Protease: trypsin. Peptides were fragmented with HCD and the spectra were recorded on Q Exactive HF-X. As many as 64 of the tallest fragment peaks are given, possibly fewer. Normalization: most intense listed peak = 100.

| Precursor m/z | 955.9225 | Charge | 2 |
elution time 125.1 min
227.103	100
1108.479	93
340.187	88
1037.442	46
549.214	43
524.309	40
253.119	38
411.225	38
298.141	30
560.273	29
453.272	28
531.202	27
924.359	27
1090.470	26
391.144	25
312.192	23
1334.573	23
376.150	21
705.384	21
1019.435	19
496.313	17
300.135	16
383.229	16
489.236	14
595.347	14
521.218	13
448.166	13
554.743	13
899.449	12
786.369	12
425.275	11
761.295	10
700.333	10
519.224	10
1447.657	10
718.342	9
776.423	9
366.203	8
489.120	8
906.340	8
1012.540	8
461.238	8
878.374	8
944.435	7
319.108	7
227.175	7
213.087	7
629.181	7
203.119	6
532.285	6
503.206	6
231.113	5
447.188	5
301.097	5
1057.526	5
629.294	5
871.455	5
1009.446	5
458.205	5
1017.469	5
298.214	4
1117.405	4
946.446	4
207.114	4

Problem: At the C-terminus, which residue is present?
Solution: Y, that is, tyrosine.

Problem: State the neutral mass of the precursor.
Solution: 1909.830 Da, where the mass equals 2 times (m/z − 1.00728).

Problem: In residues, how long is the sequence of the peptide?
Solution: 16 amino acid residues.

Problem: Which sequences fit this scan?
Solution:
#1 T[+79.9663]FC[+57.0215]GTPDYIAPEIIAY [0.98]

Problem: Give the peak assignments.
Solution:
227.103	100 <?>
1108.479	93 <b10-H3PO4>
340.187	88 <internal-PEI>
1037.442	46 <b9-H3PO4>
549.214	43 <b5-H3PO4>
524.309	40 <internal-PEIIA>
253.119	38 <y2>
411.225	38 <internal-IAPE>
298.141	30 <internal-APE>
560.273	29 <internal-PDYIA>
453.272	28 <internal-PEII>
531.202	27 <?>
924.359	27 <b8-H3PO4>
1090.470	26 <?>
391.144	25 <b3-H3PO4>
312.192	23 <?>
1334.573	23 <b12-H3PO4>
376.150	21 <internal-PDY>
705.384	21 <y6>
1019.435	19 <?>
496.313	17 <?>
300.135	16 <?>
383.229	16 <?>
489.236	14 <internal-PDYI>
595.347	14 <?>
521.218	13 <?>
448.166	13 <b4-H3PO4>
554.743	13 <?>
899.449	12 <?>
786.369	12 <?>
425.275	11 <?>
761.295	10 <b7-H3PO4>
700.333	10 <?>
519.224	10 <?>
1447.657	10 <b13-H3PO4>
718.342	9 <?>
776.423	9 <y7>
366.203	8 <y3>
489.120	8 <b3>
906.340	8 <?>
1012.540	8 <?>
461.238	8 <?>
878.374	8 <?>
944.435	7 <?>
319.108	7 <internal-C[+57.0215]GT>
227.175	7 <?>
213.087	7 <?>
629.181	7 <b5-H2O>
203.119	6 <?>
532.285	6 <?>
503.206	6 <?>
231.113	5 <b2-H3PO4>
447.188	5 <?>
301.097	5 <a2>
1057.526	5 <?>
629.294	5 <?>
871.455	5 <?>
1009.446	5 <?>
458.205	5 <?>
1017.469	5 <?>
298.214	4 <internal-IIA>
1117.405	4 <b9-H2O>
946.446	4 <?>
207.114	4 <?>

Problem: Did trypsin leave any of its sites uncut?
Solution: None were missed.